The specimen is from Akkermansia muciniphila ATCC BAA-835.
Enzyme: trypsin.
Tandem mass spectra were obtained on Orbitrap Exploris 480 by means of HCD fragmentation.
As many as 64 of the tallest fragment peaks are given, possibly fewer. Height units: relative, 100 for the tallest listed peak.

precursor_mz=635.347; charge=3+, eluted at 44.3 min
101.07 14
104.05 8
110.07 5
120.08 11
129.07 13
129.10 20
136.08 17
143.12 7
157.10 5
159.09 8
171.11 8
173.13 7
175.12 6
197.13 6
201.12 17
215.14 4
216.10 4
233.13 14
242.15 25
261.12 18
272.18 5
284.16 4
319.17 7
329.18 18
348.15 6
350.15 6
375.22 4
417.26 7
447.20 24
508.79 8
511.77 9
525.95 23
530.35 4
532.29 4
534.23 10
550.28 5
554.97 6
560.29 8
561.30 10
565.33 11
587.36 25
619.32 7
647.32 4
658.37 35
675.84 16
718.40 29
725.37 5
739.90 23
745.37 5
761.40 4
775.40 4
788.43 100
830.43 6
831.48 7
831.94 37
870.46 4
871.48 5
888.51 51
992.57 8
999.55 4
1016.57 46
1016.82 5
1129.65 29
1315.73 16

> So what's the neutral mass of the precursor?
In daltons, 1903.019, from (m/z − 1.00728) × 3.

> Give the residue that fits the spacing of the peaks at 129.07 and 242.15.
The residue mass of leucine or isoleucine (L/I) is 113.08, which matches the gap of 113.08.

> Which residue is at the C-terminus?
The residue is lysine (K).

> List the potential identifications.
GALSPYWIQGLMGLNRK
Probability: 99%

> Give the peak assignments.
a2 = 101.07, immonium M = 104.05, b2 = 129.07, y1-H2O = 129.10, immonium Y = 136.08, internal GL-CO = 143.12, immonium W = 159.09, internal GL = 171.11, internal LS-CO = 173.13, internal LS = 201.12, internal PY-CO = 233.13, b3 = 242.15, internal PY = 261.12, b4 = 329.18, internal SPY = 348.15, internal YW = 350.15, y3 = 417.26, internal PYW = 447.20, y9^2 = 508.79, y4 = 530.35, internal SPYW = 534.23, y14^3 = 554.97, internal PYWI = 560.29, y10^2 = 565.33, y5 = 587.36, y11^2 = 658.37, y6 = 718.40, y12^2 = 739.90, internal PYWIQG = 745.37, y13^2 = 788.43, y7 = 831.48, y14^2 = 831.94, b8-H2O = 870.46, y8-NH3 = 871.48, y8 = 888.51, y9-NH3 = 999.55, y9 = 1016.57, y10 = 1129.65, y11 = 1315.73